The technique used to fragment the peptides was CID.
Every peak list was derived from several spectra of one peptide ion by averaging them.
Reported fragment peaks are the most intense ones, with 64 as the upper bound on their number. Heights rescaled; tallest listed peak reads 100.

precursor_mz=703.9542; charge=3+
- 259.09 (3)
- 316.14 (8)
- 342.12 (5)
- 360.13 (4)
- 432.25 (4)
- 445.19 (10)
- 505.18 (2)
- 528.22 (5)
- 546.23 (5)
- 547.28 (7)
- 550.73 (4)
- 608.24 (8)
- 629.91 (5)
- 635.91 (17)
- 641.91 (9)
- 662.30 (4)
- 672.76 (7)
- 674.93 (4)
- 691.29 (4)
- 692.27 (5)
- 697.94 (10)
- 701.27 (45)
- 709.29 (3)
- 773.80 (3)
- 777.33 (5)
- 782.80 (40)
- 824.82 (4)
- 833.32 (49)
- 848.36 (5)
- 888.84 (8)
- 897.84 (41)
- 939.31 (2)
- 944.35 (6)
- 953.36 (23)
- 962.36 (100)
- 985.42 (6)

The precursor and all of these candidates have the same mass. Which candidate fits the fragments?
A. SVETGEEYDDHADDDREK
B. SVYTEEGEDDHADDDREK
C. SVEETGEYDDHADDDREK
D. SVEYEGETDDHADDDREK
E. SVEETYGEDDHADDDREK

E, that is, SVEETYGEDDHADDDREK.

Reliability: firm, 99%
Matched peaks: 259.09 = internal-EE, 316.14 = b3, 342.12 = internal-EET-H2O, 360.13 = internal-EET, 432.25 = y3, 445.19 = b4, 528.22 = b5-H2O, 546.23 = b5, 547.28 = y4, 550.73 = y9^2, 608.24 = y10^2, 641.91 = y16^3, 662.30 = y5, 672.76 = y11^2, 674.93 = y17^3, 691.29 = b6-H2O, 692.27 = y12-H2O^2, 697.94 = p-H2O^3, 701.27 = y12^2, 709.29 = b6, 773.80 = y13-H2O^2, 777.33 = y6, 782.80 = y13^2, 833.32 = y14^2, 848.36 = y7, 888.84 = y15-H2O^2, 897.84 = y15^2, 953.36 = y16-H2O^2, 962.36 = y16^2, 985.42 = y8